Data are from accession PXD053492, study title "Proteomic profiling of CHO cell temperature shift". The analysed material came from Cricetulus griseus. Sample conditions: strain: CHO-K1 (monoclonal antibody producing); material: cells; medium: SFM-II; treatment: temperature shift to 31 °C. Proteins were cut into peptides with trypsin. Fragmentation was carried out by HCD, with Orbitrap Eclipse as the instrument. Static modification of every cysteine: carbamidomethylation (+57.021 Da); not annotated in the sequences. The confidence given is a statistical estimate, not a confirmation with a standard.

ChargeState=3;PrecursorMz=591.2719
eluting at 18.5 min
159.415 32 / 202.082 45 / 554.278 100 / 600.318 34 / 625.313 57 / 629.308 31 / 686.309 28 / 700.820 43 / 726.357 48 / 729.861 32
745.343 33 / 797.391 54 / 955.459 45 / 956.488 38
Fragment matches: 202.082 (b3), 554.278 (y5), 625.313 (y6), 726.357 (y7), 797.391 (y8), 955.459 (y10)
Possible peptides:
1. SGGGGGGSGAATSAATAGGQHR (prob. 90%)
Chemical formula: C67H110N28O29
Monoisotopic mass: 1770.7993 Da
Error: -3.1 ppm
Explained intensity: 56%
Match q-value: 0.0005
Protein: Interferon-related developmental regulator 1 (Ifrd1, A0A8C2MY80)
Position in protein: 13-34
Residues whose order the peaks leave open: S1-G3, G4-T12, S13-A14, G18-R22